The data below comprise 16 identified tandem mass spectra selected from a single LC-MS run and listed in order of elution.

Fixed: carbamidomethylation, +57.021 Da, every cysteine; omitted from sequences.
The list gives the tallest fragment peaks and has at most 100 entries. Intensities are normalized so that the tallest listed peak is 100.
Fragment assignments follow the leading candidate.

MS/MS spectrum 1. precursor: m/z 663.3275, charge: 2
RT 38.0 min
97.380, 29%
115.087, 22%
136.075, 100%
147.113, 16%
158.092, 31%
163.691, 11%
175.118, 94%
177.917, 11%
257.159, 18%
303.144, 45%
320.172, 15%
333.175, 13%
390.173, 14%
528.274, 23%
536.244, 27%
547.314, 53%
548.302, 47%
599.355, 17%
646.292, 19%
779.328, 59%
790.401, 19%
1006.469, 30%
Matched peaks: 175.118 -> y1+, 547.314 -> y5+, 790.401 -> y7+, 1006.469 -> y9+, 320.172 -> b2+, 536.244 -> b4+, 779.328 -> b6+, 390.173 -> b6++, 158.092 -> y1-NH3+, 257.159 -> y2-NH3+, 303.144 -> b2-NH3+, 646.292 -> b5-H2O+, 136.075 -> imm(Y)
Possible peptides:
1. YRTDQDVSSVR: fairly confident, 90%
PTMs: none

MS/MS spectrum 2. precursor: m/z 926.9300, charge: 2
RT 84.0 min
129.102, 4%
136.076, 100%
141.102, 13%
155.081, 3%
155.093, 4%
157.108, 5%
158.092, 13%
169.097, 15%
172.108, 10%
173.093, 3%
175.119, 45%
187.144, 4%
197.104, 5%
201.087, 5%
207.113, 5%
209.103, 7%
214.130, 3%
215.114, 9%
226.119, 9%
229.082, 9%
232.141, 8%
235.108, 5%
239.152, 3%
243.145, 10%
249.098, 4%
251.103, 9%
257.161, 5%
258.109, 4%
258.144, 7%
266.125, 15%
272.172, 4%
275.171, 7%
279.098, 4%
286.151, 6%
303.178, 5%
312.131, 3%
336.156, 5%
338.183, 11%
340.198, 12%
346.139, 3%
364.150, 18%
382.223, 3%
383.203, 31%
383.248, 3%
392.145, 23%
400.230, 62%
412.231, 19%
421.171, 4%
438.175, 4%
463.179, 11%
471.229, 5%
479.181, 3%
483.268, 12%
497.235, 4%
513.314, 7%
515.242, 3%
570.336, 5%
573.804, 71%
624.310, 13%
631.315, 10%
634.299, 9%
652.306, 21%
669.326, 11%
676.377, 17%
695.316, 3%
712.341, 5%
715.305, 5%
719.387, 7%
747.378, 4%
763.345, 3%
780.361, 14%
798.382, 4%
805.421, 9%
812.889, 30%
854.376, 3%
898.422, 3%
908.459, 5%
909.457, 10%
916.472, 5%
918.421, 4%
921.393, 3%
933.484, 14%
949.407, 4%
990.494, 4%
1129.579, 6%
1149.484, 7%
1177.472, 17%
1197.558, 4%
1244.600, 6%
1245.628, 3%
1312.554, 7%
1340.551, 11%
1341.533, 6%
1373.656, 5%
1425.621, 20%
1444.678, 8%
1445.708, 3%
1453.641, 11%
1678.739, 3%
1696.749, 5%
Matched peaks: 175.119 -> y1+, 232.141 -> y2+, 303.178 -> y3+, 400.230 -> y4+, 513.314 -> y5+, 676.377 -> y6+, 805.421 -> y7+, 933.484 -> y8+, 573.804 -> y10++, 631.315 -> y11++, 812.889 -> y14++, 229.082 -> b2+, 392.145 -> b3+, 463.179 -> b4+, 1177.472 -> b10+, 1340.551 -> b11+, 1678.739 -> b15+, 157.108 -> y1-H2O+, 158.092 -> y1-NH3+, 214.130 -> y2-H2O+, 215.114 -> y2-NH3+, 286.151 -> y3-NH3+, 383.203 -> y4-NH3+, 1129.579 -> y10-NH3+, 1244.600 -> y11-NH3+, 1373.656 -> y12-NH3+, 1444.678 -> y13-NH3+, 201.087 -> a2+, 364.150 -> a3+, 1149.484 -> a10+, 918.421 -> precursor-NH3++, 141.102 -> int PA-CO, 169.097 -> int PA, 207.113 -> int YA-CO, 226.119 -> int PAG, 235.108 -> int YA, 251.103 -> int DY-CO, 258.109 -> int QE, 279.098 -> int DY, 421.171 -> int QEY, 471.229 -> int GRQE, 136.076 -> imm(Y)
Possible peptides:
1. [Acetyl]-ADYAEDGRQEYIPAGR: confident, 99%
PTMs: acetylation on the N-terminus

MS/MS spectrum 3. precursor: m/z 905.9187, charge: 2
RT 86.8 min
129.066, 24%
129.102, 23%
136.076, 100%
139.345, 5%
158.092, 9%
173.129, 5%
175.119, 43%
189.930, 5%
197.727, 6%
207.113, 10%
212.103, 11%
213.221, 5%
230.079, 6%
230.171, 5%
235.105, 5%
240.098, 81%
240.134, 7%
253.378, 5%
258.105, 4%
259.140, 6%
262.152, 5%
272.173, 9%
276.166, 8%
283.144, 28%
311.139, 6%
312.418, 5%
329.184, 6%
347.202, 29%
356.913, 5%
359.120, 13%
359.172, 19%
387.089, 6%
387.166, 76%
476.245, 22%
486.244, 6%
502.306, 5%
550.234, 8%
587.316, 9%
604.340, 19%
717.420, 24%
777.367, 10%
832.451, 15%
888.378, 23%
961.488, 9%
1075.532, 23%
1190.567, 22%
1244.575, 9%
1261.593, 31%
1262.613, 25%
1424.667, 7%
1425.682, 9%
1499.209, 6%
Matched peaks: 175.119 -> y1+, 276.166 -> y2+, 347.202 -> y3+, 476.245 -> y4+, 604.340 -> y5+, 717.420 -> y6+, 832.451 -> y7+, 961.488 -> y8+, 1075.532 -> y9+, 1190.567 -> y10+, 1261.593 -> y11+, 1424.667 -> y12+, 240.098 -> b2+, 387.166 -> b3+, 550.234 -> b4+, 158.092 -> y1-NH3+, 259.140 -> y2-NH3+, 587.316 -> y5-NH3+, 1244.575 -> y11-NH3+, 777.367 -> y13-H2O++, 212.103 -> a2+, 359.172 -> a3+, 207.113 -> int YA-CO, 230.079 -> int DN, 235.105 -> int YA, 283.144 -> int FY-CO, 311.139 -> int FY, 329.184 -> int KEA, 359.120 -> int DNE, 136.076 -> imm(Y), 1425.682 -> y12+ 13C
Possible peptides:
1. [Gln->pyro-Glu]-QQFYADNEDIKEATR: confident, 99%
PTMs: cyclisation to pyroglutamate on the N-terminus

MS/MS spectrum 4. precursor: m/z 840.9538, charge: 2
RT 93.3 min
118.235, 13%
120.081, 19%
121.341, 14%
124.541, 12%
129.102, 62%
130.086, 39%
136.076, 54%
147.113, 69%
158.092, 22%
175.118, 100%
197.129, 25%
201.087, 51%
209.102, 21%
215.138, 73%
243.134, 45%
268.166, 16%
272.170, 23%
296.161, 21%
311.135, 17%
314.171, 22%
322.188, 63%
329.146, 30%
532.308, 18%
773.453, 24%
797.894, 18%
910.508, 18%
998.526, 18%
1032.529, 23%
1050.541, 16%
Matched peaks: 147.113 -> y1+, 532.308 -> y5+, 773.453 -> y8+, 910.508 -> y9+, 243.134 -> b2+, 314.171 -> b3+, 129.102 -> y1-H2O+, 130.086 -> y1-NH3+, 296.161 -> b3-H2O+, 215.138 -> a2+, 311.135 -> int AEQ-H2O, 329.146 -> int AEQ
Possible peptides:
1. ELAEQLSHAAVANSIK: fairly confident, 90%
PTMs: none

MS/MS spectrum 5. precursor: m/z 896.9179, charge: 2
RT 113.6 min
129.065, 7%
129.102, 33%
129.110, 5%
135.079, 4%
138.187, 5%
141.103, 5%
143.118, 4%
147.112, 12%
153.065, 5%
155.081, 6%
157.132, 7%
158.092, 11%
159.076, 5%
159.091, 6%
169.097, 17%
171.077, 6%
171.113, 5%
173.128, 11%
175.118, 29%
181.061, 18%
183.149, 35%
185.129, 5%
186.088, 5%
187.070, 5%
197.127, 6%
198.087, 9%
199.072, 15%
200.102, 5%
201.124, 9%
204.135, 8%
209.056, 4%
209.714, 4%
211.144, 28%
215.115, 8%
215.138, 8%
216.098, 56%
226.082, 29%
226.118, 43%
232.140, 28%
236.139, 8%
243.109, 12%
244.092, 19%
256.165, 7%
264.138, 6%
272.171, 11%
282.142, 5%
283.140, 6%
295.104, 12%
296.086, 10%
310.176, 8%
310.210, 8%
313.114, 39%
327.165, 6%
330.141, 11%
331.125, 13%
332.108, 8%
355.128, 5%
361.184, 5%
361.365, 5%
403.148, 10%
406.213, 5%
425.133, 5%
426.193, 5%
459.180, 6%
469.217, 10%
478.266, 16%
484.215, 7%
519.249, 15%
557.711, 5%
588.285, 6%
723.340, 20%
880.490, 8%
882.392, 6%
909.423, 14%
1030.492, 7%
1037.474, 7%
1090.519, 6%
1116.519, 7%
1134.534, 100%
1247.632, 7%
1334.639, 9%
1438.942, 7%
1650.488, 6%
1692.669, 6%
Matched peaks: 175.118 -> y1+, 232.140 -> y2+, 361.184 -> y3+, 519.249 -> y5+, 723.340 -> y7+, 909.423 -> y8+, 1037.474 -> y9+, 1134.534 -> y10+, 1247.632 -> y11+, 1334.639 -> y12+, 216.098 -> b2+, 330.141 -> b3+, 459.180 -> b4+, 158.092 -> y1-NH3+, 215.115 -> y2-NH3+, 1116.519 -> y10-H2O+, 198.087 -> b2-H2O+, 199.072 -> b2-NH3+, 313.114 -> b3-NH3+, 331.125 -> int NES, 469.217 -> int PQWG, 159.091 -> imm(W)
Possible peptides:
1. SQNESLPQWGFGTEGR: confident, 99%
PTMs: none

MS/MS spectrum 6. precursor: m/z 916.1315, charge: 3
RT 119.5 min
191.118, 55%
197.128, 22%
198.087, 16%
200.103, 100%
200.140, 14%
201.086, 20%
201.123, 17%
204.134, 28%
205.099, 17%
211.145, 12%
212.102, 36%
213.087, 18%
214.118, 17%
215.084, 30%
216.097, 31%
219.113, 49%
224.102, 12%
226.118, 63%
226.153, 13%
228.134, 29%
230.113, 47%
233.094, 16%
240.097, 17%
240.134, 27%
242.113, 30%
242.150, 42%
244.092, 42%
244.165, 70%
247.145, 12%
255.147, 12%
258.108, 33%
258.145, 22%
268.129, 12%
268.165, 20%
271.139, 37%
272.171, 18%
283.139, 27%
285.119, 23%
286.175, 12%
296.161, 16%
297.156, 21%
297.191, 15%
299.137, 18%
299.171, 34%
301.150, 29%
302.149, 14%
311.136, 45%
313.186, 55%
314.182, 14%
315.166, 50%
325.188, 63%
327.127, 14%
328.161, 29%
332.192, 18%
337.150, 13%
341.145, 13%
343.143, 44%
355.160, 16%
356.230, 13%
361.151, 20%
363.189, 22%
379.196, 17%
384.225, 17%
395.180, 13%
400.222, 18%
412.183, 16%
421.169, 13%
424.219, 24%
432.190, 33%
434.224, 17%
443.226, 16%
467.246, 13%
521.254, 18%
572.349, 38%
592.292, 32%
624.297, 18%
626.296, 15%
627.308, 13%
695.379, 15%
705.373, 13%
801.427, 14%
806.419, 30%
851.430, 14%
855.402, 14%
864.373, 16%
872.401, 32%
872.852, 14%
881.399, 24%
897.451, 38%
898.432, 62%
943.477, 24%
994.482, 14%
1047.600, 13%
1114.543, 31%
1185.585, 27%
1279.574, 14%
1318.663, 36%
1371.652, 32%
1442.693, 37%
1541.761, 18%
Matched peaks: 363.189 -> y3+, 434.224 -> y4+, 521.254 -> y5+, 592.292 -> y6+, 705.373 -> y7+, 806.419 -> y8+, 943.477 -> y9+, 1114.543 -> y11+, 1185.585 -> y12+, 1371.652 -> y13+, 1442.693 -> y14+, 1541.761 -> y15+, 219.113 -> b2+, 258.145 -> y2-H2O+, 302.149 -> b3-H2O+, 191.118 -> a2+
Possible peptides:
1. FATGTGEAATGLQVAWAGNHTLASASEK: fairly confident, 90%
PTMs: none
Probably mixed in: MTQAQLAQAINEKPQVIQEYEQGK/3 at m/z 915.80, with 204.134 -> y2+, 233.094 -> b2+, 332.192 -> y3+, 361.151 -> b3+, 432.190 -> b4+, 624.297 -> y5+, 881.399 -> y7+, 994.482 -> y8+, 1318.663 -> y11+

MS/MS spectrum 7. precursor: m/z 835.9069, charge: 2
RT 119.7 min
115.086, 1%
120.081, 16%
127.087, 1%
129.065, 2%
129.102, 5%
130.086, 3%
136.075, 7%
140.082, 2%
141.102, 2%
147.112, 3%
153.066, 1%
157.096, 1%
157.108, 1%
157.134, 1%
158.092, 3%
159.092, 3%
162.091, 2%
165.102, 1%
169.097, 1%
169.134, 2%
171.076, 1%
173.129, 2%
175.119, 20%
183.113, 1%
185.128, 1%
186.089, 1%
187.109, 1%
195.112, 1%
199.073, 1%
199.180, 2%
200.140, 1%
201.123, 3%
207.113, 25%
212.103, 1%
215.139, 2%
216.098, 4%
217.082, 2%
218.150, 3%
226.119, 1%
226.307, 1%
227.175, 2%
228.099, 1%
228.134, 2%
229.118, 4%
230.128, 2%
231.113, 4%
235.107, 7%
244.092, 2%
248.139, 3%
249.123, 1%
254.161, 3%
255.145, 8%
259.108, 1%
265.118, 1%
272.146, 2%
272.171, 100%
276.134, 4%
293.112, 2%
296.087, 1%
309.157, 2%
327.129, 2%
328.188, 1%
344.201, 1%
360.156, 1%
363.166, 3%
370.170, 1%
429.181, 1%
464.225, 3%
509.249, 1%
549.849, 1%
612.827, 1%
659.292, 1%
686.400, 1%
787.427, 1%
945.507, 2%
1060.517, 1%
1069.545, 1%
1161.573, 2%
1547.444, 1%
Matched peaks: 175.119 -> y1+, 272.171 -> y2+, 787.427 -> y7+, 1060.517 -> y10+, 1161.573 -> y11+, 235.107 -> b2+, 363.166 -> b3+, 157.108 -> y1-H2O+, 158.092 -> y1-NH3+, 254.161 -> y2-H2O+, 255.145 -> y2-NH3+, 370.170 -> y3-NH3+, 207.113 -> a2+, 169.097 -> int VS-H2O, 173.129 -> int TV-CO, 183.113 -> int TV-H2O, 187.109 -> int VS, 201.123 -> int TV, 217.082 -> int TD, 229.118 -> int LD, 231.113 -> int FT-H2O, 248.139 -> int FQ-CO, 249.123 -> int FT, 276.134 -> int FQ, 120.081 -> imm(F)
Possible peptides:
1. SFQFTDGTTVSLDPR: confident, 99%
PTMs: none

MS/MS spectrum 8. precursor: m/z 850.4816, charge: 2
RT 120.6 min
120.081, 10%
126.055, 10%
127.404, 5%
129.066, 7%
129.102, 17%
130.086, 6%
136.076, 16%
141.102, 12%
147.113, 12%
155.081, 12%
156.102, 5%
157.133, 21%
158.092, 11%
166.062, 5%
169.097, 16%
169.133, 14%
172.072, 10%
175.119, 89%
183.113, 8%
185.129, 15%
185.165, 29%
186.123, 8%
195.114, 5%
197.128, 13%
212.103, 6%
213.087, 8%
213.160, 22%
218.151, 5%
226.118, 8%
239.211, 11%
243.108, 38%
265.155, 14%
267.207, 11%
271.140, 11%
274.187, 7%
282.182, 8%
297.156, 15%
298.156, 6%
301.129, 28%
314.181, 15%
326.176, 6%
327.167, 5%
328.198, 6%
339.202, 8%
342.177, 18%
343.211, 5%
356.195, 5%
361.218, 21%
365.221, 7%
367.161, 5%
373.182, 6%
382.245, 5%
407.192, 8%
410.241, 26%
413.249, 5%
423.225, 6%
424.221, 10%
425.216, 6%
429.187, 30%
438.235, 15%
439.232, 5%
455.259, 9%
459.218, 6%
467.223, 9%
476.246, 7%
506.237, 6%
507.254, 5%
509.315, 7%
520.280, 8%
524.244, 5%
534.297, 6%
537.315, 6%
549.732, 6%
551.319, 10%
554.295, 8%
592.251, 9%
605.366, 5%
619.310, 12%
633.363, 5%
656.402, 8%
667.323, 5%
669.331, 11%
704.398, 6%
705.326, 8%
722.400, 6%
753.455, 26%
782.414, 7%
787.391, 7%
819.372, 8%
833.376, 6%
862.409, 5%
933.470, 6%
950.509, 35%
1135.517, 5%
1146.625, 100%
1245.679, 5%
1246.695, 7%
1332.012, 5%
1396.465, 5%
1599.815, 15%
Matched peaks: 175.119 -> y1+, 669.331 -> y7+, 782.414 -> y8+, 950.509 -> y10+, 1146.625 -> y12+, 213.160 -> b2+, 455.259 -> b5+, 158.092 -> y1-NH3+, 467.223 -> y4-NH3+, 524.244 -> y5-NH3+, 933.470 -> y10-NH3+, 438.235 -> b5-NH3+, 185.165 -> a2+, 226.118 -> int AGP, 243.108 -> int AGN, 271.140 -> int GNV, 282.182 -> int PAL, 339.202 -> int PALG, 342.177 -> int VAGN, 365.221 -> int PVPA, 367.161 -> int GPPD, 410.241 -> int NVPV
Possible peptides:
1. LVAGNVPVPALGAGPPDR: fairly confident, 90%
PTMs: none

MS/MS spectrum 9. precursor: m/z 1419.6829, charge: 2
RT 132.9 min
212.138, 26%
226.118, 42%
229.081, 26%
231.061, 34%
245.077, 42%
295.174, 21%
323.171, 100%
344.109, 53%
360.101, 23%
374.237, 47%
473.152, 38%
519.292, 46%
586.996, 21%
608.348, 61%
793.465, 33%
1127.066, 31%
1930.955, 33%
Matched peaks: 374.237 -> y4+, 608.348 -> y6+, 793.465 -> y8+, 1930.955 -> y18+, 1127.066 -> y21++, 229.081 -> b2+, 344.109 -> b3+, 473.152 -> b4+, 226.118 -> int PQ, 231.061 -> int DD, 245.077 -> int DE, 323.171 -> int PPQ, 360.101 -> int DDE, 519.292 -> int PPQPV
Possible peptides:
1. [Acetyl]-ADDELPPQPVWEGPLDEDGKPHGLGK: fairly confident, 90%
PTMs: acetylation on the N-terminus

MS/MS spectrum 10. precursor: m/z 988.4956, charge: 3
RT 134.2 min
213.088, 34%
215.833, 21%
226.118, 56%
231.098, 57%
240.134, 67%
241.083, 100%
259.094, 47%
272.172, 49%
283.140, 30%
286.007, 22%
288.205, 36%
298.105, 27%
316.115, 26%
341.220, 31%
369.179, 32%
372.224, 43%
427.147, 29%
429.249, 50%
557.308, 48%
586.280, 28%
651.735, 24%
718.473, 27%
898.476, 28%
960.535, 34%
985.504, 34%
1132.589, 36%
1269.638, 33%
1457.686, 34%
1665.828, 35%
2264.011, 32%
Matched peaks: 372.224 -> y3+, 429.249 -> y4+, 557.308 -> y6+, 898.476 -> y10+, 985.504 -> y11+, 1132.589 -> y12+, 1269.638 -> y13+, 259.094 -> b2+, 241.083 -> b2-H2O+, 427.147 -> b4-H2O+, 231.098 -> a2+, 226.118 -> int PQ, 283.140 -> int GPQ, 298.105 -> int EEG-H2O, 316.115 -> int EEG
Possible peptides:
1. EEEGVGSLEAVAGAGPLGAHFSAGNVGAGPQK: fairly confident, 90%
PTMs: none

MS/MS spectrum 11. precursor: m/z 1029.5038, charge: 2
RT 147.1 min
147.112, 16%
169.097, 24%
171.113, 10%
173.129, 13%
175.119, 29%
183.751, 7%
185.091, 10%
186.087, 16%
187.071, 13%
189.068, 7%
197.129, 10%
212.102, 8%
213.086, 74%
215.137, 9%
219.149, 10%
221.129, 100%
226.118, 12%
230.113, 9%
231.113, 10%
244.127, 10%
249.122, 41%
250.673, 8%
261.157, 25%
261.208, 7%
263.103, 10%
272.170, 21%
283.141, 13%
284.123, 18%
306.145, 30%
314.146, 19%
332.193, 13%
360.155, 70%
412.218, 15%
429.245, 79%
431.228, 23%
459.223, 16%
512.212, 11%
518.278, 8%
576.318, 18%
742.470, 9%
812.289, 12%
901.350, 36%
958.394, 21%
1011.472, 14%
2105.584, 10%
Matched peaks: 147.112 -> y1+, 261.157 -> y2+, 332.193 -> y3+, 429.245 -> y4+, 576.318 -> y5+, 249.122 -> b2+, 306.145 -> b3+, 244.127 -> y2-NH3+, 412.218 -> y4-NH3+, 231.113 -> b2-H2O+, 221.129 -> a2+, 283.141 -> int PAN, 284.123 -> int GEP, 314.146 -> int NAGA, 360.155 -> int PDF, 459.223 -> int PDFV
Possible peptides:
1. TFGEPDFVIYNAGAFPANK: fairly confident, 90%
PTMs: none

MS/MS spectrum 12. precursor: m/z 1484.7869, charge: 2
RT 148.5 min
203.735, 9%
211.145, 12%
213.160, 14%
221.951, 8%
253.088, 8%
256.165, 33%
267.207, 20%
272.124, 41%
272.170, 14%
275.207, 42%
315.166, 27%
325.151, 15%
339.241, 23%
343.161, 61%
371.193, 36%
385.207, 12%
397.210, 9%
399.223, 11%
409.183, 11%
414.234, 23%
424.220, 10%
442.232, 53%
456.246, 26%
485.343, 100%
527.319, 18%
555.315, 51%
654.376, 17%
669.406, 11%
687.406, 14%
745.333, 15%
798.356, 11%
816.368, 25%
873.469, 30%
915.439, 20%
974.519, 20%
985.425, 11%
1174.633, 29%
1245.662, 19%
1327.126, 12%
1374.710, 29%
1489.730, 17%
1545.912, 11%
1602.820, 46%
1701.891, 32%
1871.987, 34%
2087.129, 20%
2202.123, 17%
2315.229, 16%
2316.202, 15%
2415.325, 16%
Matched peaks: 275.207 -> y2+, 485.343 -> y4+, 687.406 -> y6+, 873.469 -> y8+, 974.519 -> y9+, 1174.633 -> y11+, 1245.662 -> y12+, 1374.710 -> y13+, 1489.730 -> y14+, 1602.820 -> y15+, 1701.891 -> y16+, 1871.987 -> y18+, 2202.123 -> y21+, 2315.229 -> y22+, 213.160 -> b2+, 399.223 -> b4+, 456.246 -> b5+, 555.315 -> b6+, 654.376 -> b7+, 527.319 -> a6+, 211.145 -> int PI, 256.165 -> int GVV, 272.124 -> int DGV, 339.241 -> int PIK, 343.161 -> int ADGV, 371.193 -> int DGVV
Possible peptides:
1. VIADGVVIDSQGIVLDEASLTGESDPIKK: confident, 99%
PTMs: none

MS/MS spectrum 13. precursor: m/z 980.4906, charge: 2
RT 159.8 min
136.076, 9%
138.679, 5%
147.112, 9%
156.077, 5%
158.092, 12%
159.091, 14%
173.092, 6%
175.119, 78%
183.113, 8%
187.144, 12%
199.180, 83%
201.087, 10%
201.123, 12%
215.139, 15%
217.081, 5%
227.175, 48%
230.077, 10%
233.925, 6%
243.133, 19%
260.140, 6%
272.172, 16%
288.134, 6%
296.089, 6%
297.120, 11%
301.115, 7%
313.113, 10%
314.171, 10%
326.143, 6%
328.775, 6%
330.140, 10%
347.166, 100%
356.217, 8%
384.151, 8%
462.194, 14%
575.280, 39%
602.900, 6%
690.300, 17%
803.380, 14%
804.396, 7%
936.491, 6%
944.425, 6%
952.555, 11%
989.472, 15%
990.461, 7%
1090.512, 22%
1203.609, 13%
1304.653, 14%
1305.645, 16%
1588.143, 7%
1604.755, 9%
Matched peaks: 175.119 -> y1+, 347.166 -> y3+, 462.194 -> y4+, 575.280 -> y5+, 690.300 -> y6+, 803.380 -> y7+, 989.472 -> y8+, 1090.512 -> y9+, 1203.609 -> y10+, 1304.653 -> y11+, 1604.755 -> y14+, 227.175 -> b2+, 356.217 -> b3+, 158.092 -> y1-NH3+, 330.140 -> y3-NH3+, 199.180 -> a2+, 173.092 -> int EA-CO, 187.144 -> int TL-CO, 201.087 -> int EA, 215.139 -> int TL, 217.081 -> int DT, 230.077 -> int ND, 243.133 -> int LE, 260.140 -> int TW-CO, 288.134 -> int TW, 301.115 -> int AND, 314.171 -> int LEA, 159.091 -> imm(W), 1305.645 -> y11+ 13C
Possible peptides:
1. LLEANDTLTWLDLDGDR: confident, 99%
PTMs: none

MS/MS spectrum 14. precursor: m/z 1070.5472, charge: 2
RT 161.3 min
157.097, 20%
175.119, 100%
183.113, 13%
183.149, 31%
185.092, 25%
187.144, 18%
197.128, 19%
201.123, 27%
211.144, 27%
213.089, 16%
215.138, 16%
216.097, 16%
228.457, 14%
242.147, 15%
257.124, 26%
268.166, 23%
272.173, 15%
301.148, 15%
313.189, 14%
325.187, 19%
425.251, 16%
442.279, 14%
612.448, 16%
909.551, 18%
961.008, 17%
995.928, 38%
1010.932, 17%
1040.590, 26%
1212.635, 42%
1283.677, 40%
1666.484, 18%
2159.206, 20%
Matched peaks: 175.119 -> y1+, 442.279 -> y4+, 909.551 -> y9+, 1040.590 -> y10+, 1212.635 -> y12+, 1283.677 -> y13+, 257.124 -> b4+, 425.251 -> y4-NH3+, 268.166 -> int PAV
Possible peptides:
1. GAAGVLECVAGDMPAIVSPAVR: fairly confident, 90%
PTMs: only the fixed ones

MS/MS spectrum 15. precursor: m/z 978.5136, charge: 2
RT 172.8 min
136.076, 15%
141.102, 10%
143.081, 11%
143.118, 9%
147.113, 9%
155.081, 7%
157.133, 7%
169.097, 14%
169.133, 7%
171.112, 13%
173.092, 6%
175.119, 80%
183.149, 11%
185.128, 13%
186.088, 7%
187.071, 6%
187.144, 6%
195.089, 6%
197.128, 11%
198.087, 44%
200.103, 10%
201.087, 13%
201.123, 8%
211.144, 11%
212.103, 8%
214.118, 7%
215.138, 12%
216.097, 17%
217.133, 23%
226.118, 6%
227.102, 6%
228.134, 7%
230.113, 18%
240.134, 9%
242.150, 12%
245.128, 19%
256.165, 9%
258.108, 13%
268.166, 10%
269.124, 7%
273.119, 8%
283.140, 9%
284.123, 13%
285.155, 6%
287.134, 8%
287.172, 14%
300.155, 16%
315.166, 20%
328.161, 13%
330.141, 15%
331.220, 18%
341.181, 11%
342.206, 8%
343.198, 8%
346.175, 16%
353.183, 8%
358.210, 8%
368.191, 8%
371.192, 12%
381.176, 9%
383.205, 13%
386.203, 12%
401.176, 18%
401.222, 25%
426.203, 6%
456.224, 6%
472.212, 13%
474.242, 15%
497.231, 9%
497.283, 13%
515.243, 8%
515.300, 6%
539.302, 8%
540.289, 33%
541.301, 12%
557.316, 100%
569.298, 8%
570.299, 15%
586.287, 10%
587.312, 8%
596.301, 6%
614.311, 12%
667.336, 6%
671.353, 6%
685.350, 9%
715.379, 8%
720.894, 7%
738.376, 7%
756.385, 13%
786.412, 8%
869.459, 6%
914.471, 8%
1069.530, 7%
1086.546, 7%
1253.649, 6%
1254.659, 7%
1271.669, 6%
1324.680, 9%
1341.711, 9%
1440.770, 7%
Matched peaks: 175.119 -> y1+, 331.220 -> y2+, 1271.669 -> y12+, 187.071 -> b2+, 315.166 -> b3+, 386.203 -> b4+, 515.243 -> b5+, 586.287 -> b6+, 685.350 -> b7+, 756.385 -> b8+, 1253.649 -> y12-H2O+, 368.191 -> b4-H2O+, 497.231 -> b5-H2O+, 667.336 -> b7-H2O+, 738.376 -> b8-H2O+, 287.172 -> a3+, 358.210 -> a4+, 1254.659 -> y12-H2O+ 13C
Possible peptides:
1. GEKAEAVAEAEAALEGVRR: confident, 99%
PTMs: none

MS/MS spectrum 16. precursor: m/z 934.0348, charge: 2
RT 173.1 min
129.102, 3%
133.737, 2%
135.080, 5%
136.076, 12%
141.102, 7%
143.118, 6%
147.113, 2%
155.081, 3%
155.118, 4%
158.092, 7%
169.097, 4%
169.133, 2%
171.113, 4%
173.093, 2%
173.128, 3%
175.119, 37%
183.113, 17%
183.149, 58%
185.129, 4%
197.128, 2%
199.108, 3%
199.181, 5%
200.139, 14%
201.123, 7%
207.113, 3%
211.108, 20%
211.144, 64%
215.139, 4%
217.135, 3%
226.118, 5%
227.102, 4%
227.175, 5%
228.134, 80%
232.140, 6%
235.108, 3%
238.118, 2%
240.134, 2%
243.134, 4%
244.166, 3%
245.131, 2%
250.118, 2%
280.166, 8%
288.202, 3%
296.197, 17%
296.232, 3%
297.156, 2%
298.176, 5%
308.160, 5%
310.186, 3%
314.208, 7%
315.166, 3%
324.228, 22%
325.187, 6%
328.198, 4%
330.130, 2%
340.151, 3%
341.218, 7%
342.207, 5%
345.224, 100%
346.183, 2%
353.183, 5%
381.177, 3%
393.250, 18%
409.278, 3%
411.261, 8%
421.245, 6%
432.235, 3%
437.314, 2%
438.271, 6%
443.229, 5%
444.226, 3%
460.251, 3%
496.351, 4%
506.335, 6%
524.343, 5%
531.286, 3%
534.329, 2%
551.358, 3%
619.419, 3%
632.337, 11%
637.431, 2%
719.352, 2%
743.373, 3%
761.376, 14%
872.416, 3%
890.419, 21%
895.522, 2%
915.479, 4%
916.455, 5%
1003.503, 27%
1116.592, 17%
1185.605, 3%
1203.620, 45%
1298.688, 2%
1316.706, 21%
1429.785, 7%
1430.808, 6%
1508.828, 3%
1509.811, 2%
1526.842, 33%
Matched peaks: 175.119 -> y1+, 288.202 -> y2+, 345.224 -> y3+, 460.251 -> y4+, 531.286 -> y5+, 632.337 -> y6+, 761.376 -> y7+, 890.419 -> y8+, 1003.503 -> y9+, 1116.592 -> y10+, 1203.620 -> y11+, 1316.706 -> y12+, 1429.785 -> y13+, 1526.842 -> y14+, 228.134 -> b2+, 341.218 -> b3+, 438.271 -> b4+, 551.358 -> b5+, 158.092 -> y1-NH3+, 328.198 -> y3-NH3+, 443.229 -> y4-NH3+, 743.373 -> y7-H2O+, 872.416 -> y8-H2O+, 1185.605 -> y11-H2O+, 1298.688 -> y12-H2O+, 1508.828 -> y14-H2O+, 1509.811 -> y14-NH3+, 211.108 -> b2-NH3+, 421.245 -> b4-NH3+, 534.329 -> b5-NH3+, 200.139 -> a2+, 143.118 -> int GI-CO, 155.081 -> int TA-H2O, 171.113 -> int GI, 173.093 -> int TA, 173.128 -> int LS-CO, 183.113 -> int LS-H2O, 183.149 -> int LP-CO, 199.181 -> int LL-CO, 201.123 -> int LS, 211.144 -> int LP, 215.139 -> int IE-CO, 227.175 -> int LL, 243.134 -> int IE, 296.197 -> int LLS-H2O, 314.208 -> int LLS, 324.228 -> int LPL, 325.187 -> int NLP, 411.261 -> int PLLS, 437.314 -> int LPLL, 524.343 -> int PLLSL, 637.431 -> int PLLSLI
Possible peptides:
1. LNLPLLSLIEETADGIR: confident, 99%
PTMs: none

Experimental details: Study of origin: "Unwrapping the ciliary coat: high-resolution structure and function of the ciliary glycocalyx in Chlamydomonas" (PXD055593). The biological source of the sample is Chlamydomonas reinhardtii. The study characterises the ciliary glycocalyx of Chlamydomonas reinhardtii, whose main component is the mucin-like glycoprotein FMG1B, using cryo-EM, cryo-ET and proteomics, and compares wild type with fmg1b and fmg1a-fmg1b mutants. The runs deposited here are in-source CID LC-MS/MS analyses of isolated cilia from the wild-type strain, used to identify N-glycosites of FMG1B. Enzyme used for proteolysis: trypsin. The peptide ions were fragmented by HCD; the mass spectrometer was Q Exactive HF.